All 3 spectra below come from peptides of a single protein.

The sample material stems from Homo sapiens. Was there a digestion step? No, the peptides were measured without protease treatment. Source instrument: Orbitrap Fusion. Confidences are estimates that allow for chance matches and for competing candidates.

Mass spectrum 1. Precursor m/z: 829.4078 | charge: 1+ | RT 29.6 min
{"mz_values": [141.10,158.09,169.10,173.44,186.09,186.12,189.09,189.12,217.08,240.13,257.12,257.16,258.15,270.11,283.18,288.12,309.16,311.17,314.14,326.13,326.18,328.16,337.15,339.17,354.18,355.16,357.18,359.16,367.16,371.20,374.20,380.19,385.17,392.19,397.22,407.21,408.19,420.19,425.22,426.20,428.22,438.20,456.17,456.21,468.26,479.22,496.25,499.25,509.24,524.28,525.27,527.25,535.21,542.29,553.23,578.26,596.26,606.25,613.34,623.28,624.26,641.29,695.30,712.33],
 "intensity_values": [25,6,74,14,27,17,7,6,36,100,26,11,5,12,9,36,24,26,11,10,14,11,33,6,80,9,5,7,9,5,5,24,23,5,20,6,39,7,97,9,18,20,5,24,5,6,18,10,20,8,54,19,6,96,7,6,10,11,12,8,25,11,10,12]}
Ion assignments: 189.09 = a2; 189.12 = y2; 217.08 = b2; 240.13 = int APA; 257.12 = int AAN; 288.12 = b3; 311.17 = int APAA; 328.16 = int AANA; 354.18 = int PAAN; 357.18 = y4-17; 367.16 = b4-18; 374.20 = y4; 385.17 = b4; 425.22 = int PAANA; 428.22 = y5-17; 438.20 = b5-18; 456.21 = b5; 499.25 = a6; 509.24 = b6-18; 525.27 = y6-17; 527.25 = b6; 542.29 = y6; 613.34 = y7; 623.28 = b7-18; 624.26 = b7-17; 641.29 = b7; 695.30 = b8-17; 712.33 = b8
Candidates, best first:
1) SEAPAANAV, probability 99%

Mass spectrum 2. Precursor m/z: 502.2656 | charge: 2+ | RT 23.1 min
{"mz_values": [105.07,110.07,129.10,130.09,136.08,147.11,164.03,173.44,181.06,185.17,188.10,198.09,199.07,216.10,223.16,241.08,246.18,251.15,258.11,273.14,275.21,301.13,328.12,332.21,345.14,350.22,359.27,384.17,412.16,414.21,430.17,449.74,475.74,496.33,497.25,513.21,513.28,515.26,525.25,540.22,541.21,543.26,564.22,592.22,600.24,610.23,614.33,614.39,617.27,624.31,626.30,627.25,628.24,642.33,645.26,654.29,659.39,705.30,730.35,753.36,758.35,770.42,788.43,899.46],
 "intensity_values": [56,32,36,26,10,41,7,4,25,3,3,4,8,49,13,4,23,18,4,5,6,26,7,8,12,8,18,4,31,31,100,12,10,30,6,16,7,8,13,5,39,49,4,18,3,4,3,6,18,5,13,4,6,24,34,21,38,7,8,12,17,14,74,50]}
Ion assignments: 110.07 = imm(H); 129.10 = y1-18; 130.09 = y1-17; 136.08 = imm(Y); 147.11 = y1; 188.10 = a2; 198.09 = b2-18; 199.07 = b2-17; 216.10 = b2; 223.16 = int HI-28; 246.18 = y2; 251.15 = int HI; 258.11 = int QE; 273.14 = int YH-28; 301.13 = int YH; 328.12 = b3-17; 345.14 = b3; 350.22 = int HIV; 359.27 = y3; 412.16 = int EYH-18; 414.21 = int YHI; 430.17 = int EYH; 449.74 = y7-18^2; 496.33 = y4; 513.28 = int YHIV; 543.26 = int EYHI; 617.27 = a5; 627.25 = b5-18; 628.24 = b5-17; 645.26 = b5; 659.39 = y5; 730.35 = a6; 758.35 = b6; 770.42 = y6-18; 788.43 = y6; 899.46 = y7-17
Candidates, best first:
1) SQEYHIVK, probability 99%

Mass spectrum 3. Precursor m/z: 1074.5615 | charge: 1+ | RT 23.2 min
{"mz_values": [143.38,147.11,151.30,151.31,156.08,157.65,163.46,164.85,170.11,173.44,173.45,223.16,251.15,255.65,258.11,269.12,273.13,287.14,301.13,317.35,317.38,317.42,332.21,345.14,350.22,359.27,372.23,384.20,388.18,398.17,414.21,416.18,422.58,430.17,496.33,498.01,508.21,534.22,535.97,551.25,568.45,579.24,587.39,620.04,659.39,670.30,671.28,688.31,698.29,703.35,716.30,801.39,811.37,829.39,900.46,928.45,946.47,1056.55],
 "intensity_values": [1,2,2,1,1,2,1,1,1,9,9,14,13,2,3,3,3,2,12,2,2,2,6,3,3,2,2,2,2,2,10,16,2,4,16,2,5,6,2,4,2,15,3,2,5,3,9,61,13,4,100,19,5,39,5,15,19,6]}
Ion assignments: 147.11 = y1; 223.16 = int HI-28; 251.15 = int HI; 258.11 = int QE; 273.13 = int YH-28; 287.14 = b3; 301.13 = int YH; 345.14 = int SQE; 350.22 = int HIV; 359.27 = y3; 388.18 = a4; 398.17 = b4-18; 414.21 = int YHI; 416.18 = b4; 430.17 = int EYH; 496.33 = y4; 551.25 = a5; 579.24 = b5; 659.39 = y5; 688.31 = a6; 698.29 = b6-18; 716.30 = b6; 801.39 = a7; 811.37 = b7-18; 829.39 = b7; 900.46 = a8; 928.45 = b8; 1056.55 = prec-18
Candidates, best first:
1) ASQEYHIVK, probability 99%

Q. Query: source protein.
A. PDZ domain-containing protein 2 (PDZD2, O15018).